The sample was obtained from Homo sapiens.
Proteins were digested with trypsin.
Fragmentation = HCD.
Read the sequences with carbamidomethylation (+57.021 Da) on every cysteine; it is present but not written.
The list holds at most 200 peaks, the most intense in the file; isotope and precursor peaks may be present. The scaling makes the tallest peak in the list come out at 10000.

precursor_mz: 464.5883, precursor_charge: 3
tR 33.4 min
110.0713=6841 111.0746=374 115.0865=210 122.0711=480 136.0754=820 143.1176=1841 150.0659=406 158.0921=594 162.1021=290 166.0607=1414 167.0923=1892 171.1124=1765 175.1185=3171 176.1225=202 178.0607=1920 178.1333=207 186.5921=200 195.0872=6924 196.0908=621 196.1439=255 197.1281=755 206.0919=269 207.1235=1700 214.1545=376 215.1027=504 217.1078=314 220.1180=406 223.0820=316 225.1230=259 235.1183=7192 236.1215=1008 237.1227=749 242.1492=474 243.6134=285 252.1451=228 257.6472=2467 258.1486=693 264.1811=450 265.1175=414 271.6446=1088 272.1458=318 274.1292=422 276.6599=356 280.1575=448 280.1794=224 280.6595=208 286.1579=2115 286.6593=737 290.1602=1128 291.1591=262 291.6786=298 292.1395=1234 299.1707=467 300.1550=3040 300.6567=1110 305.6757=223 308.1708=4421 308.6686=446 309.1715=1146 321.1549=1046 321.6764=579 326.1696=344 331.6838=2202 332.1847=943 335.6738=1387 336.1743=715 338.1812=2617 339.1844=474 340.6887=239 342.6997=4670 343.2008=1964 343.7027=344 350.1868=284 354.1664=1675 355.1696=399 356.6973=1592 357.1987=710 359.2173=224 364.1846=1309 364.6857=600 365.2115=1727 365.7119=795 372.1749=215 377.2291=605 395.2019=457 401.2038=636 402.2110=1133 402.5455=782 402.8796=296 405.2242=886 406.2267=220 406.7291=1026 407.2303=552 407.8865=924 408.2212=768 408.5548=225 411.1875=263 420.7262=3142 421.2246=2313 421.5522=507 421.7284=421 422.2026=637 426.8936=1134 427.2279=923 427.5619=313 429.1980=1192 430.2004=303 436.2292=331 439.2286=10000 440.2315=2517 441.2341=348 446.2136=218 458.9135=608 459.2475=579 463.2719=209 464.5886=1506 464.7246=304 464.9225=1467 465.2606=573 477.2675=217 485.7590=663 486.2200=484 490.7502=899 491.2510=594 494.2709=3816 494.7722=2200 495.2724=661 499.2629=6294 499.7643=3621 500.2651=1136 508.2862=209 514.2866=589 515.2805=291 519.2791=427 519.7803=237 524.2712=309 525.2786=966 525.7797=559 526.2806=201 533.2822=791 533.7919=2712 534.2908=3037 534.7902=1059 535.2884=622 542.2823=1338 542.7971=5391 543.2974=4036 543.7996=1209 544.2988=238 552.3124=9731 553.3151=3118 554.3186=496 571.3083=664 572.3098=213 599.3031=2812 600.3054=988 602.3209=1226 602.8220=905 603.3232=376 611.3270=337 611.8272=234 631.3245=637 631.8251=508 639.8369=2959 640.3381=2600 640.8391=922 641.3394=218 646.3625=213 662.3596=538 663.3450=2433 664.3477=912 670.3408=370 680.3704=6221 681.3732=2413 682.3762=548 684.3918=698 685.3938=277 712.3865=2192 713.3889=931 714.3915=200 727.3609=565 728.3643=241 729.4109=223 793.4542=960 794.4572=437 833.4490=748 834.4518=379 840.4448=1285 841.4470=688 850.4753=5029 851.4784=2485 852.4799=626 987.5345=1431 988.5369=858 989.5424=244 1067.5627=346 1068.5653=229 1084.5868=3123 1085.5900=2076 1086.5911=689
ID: IGHPHGLQITYR - confident
Calculated mass: 1390.7470 Da | Error: -2.8 ppm | Intensity explained: 77% | Bond coverage: 11 of 11 | Protein match: Arf-GAP with dual PH domain-containing protein 2 (ADAP2, Q9NPF8) | Location: 192-203 | Protein's organism: Homo sapiens | Precursor neutral mass: 1390.743 Da | Order not shown by the fragments: none
Fragment annotation: 439.2286 y3; 552.3124 y4; 235.1183 int(HP); 195.0872 int(GH); 110.0713 imm(H); 680.3704 y5; 542.7971 y9++; 850.4753 y7; 308.1708 b3; 543.2974 y9++ 13C; 494.2709 y8++; 175.1185 y1; 420.7262 b8++; 1084.5868 y9; 553.3151 y4 13C; 300.1550 b6++; 534.2908 y9-H2O++ 13C; 639.8369 y11++; 599.3031 b6; 533.7919 y9-H2O++; 338.1812 y2; 640.3381 y11++ 13C; 440.2315 y3 13C; 851.4784 y7 13C; 663.3450 y5-NH3; 681.3732 y5 13C; 421.2246 b8++ 13C; 331.6838 y5-H2O++; 494.7722 y8++ 13C; 712.3865 b7; 1085.5900 y9 13C; 167.0923 int(GH-CO); 143.1176 a2; 171.1124 b2; 207.1235 int(HP-CO); 356.6973 b7++; 464.5886 p+++; 464.9225 p+++ 13C; 987.5345 y8; 542.2823 b5; 840.4448 b8; 292.1395 int(GHP); 602.3209 y10-H2O++; 543.7996 y9++ 13C2; 429.1980 int(GHPH); 309.1715 b3 13C; 426.8936 y11+++; 290.1602 b3-H2O; 300.6567 b6++ 13C; 271.6446 b5++; 534.7902 y9-H2O++ 13C2; 321.1549 y2-NH3; 236.1215 int(HP) 13C; 600.3054 b6 13C; 793.4542 y6; 332.1847 y5-H2O++ 13C; 713.3889 b7 13C; 407.8865 y10+++; 427.2279 y11+++ 13C; 640.8391 y11++ 13C2; 664.3477 y5-NH3 13C; 602.8220 y10-H2O++ 13C; 405.2242 b4; 988.5369 y8 13C; 136.0754 imm(Y); 533.2822 int(PHGLQ); 408.2212 y10+++ 13C; 237.1227 int(TY-CO); 833.4490 y7-NH3; 357.1987 b7++ 13C; 684.3918 a7; 1086.5911 y9 13C2; 841.4470 b8 13C; 571.3083 a6; 485.7590 y8-NH3++; 495.2724 y8++ 13C2; 631.3245 y11-NH3++; 422.2026 y3-NH3; 852.4799 y7 13C2; 535.2884 y9-H2O++ 13C3; 196.0908 int(GH) 13C; 458.9135 p-NH3+++; 377.2291 a4; 158.0921 y1-NH3; 514.2866 a5; 459.2475 p-NH3+++ 13C; 465.2606 p+++ 13C2; 682.3762 y5 13C2; 662.3596 y5-H2O; 631.8251 y11-NH3++ 13C; 554.3186 y4 13C2; 242.1492 int(LQ); 339.1844 y2 13C; 299.1707 int(GLQ); 794.4572 y6 13C; 519.2791 b10-NH3++; 421.7284 b8++ 13C2; 265.1175 int(TY); 220.1180 y3++; 834.4518 y7-NH3 13C; 603.3232 y10-H2O++ 13C2; 214.1545 int(LQ-CO); 111.0746 imm(H) 13C; 276.6599 y4++; 441.2341 y3 13C2; 1067.5627 y9-NH3; 611.3270 y10++; 436.2292 int(HGLQ); 272.1458 b5++ 13C; 427.5619 y11+++ 13C2; 524.2712 b5-H2O; 430.2004 int(GHPH) 13C; 685.3938 a7 13C; 989.5424 y8 13C2; 340.6887 y5++; 544.2988 y9++ 13C3; 519.7803 b10-NH3++ 13C; 611.8272 y10++ 13C; 1068.5653 y9-NH3 13C; 408.5548 y10+++ 13C2; 280.1794 a3; 406.2267 b4 13C; 641.3394 y11++ 13C3; 477.2675 b9++; 372.1749 int(HPH); 572.3098 a6 13C; 646.3625 int(PHGLQI); 176.1225 y1 13C; 714.3915 b7 13C2